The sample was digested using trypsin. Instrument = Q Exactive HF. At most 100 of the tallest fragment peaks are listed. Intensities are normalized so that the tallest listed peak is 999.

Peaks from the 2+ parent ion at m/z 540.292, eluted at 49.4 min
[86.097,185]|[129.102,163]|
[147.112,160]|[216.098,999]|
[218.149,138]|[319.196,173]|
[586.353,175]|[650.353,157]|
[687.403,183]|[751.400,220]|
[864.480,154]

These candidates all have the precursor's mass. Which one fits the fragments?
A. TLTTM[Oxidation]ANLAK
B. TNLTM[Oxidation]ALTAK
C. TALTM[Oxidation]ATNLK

B, namely TNLTM[Oxidation]ALTAK. The number of matched b and y ions is 2 for A, 7 for B and 1 for C.

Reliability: 0.99
Ion assignments: Imm-L/I 86.097, y1-H2O+ 129.102, y1+ 147.112, b2+ 216.098, y2+ 218.149, y3+ 319.196, y6-CH4SO+ 586.353, y6+ 650.353, y7-CH4SO+ 687.403, y7+ 751.400, y8+ 864.480